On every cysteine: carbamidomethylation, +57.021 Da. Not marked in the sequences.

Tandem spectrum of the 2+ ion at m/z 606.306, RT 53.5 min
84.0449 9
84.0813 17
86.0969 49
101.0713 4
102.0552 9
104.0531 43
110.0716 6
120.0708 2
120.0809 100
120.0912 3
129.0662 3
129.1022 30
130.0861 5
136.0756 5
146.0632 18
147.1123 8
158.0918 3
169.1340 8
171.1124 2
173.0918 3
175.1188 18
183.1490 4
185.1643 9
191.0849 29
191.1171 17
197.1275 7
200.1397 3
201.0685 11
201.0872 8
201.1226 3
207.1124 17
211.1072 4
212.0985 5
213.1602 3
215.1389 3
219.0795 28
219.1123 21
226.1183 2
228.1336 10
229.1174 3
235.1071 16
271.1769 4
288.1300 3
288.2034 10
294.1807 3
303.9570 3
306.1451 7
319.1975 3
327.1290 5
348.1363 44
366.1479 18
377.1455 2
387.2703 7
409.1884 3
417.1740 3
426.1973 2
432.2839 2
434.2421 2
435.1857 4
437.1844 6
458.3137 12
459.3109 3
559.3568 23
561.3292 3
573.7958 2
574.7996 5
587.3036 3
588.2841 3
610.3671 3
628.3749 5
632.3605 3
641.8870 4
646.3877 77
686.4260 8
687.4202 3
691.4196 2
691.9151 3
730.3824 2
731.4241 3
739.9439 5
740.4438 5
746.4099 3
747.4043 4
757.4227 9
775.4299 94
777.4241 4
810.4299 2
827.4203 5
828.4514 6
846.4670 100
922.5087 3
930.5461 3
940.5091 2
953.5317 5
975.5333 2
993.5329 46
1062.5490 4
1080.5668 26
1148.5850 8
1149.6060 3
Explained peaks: y1 (175.1188), y2 (288.2034), y3 (387.2703), y5 (559.3568), y6 (646.3877), y7 (775.4299), y8 (846.4670), y9 (993.5329), y10 (1080.5668), b2 (219.0795), b3 (366.1479), b4 (437.1844), y1-NH3 (158.0918), y2-NH3 (271.1769), y6-H2O (628.3749), y7-H2O (757.4227), y8-H2O (828.4514), y9-H2O (975.5333), y10-H2O (1062.5490), b2-H2O (201.0685), b3-H2O (348.1363), a2 (191.0849), a4 (409.1884), internal AV (171.1124), internal TA (173.0918), internal VL-CO (185.1643), internal FA-CO (191.1171), internal AE (201.0872), internal SF-CO (207.1124), internal VL (213.1602), internal FA (219.1123), internal SF (235.1071), internal SFA (306.1451), internal SFAE (435.1857), imm. E-H2O (84.0449), imm. L/I (86.0969), imm. E (102.0552), imm. M (104.0531), imm. F (120.0809)
What it could be: {"MSFAESTAVLR": "99%"}
Mods: none | Formula: C52H86N14O17S | Monoisotopic mass: 1210.6016 Da | Intensity explained: 75% | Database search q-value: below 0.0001 | Protein: Titin (Ttn, A2ASS6) | Position in protein: 5236-5246 | Protein's organism: Mus musculus | Residues whose order the peaks leave open: T7-A8

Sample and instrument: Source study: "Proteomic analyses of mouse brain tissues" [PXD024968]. The sample material stems from Mus musculus. Enzyme used for proteolysis: trypsin. Peptides were fragmented with HCD and the spectra were recorded on Q Exactive HF.